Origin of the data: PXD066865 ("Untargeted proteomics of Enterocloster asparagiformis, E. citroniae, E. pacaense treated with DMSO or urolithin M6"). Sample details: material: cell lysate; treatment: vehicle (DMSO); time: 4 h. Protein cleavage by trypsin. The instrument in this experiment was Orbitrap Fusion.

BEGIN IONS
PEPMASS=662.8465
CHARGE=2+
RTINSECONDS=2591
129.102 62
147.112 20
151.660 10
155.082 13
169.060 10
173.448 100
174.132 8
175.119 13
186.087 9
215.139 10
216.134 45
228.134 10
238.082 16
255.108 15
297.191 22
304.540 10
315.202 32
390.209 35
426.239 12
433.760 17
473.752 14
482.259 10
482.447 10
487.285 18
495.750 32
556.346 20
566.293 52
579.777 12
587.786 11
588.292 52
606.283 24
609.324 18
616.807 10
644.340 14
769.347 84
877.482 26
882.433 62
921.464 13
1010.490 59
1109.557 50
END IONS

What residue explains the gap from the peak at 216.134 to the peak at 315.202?
Gap 99.068: valine (V), residue mass 99.068.

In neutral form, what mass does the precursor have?
The neutral mass is 1323.678 Da, from (m/z − 1.00728) × 2.

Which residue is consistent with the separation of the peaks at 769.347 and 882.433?
Between the peaks lies a gap of 113.086, matching leucine or isoleucine (L/I), for which the residue mass is 113.084.

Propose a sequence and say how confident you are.
SKVQIYTDGSAR, 99%

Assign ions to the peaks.
y1 (175.119); y4 (390.209); y6 (606.283); y7 (769.347); y8 (882.433); y9 (1010.490); y10 (1109.557); b2 (216.134); b3 (315.202); b5 (556.346); b3-18 (297.191); b4-17 (426.239); int(VQ) (228.134)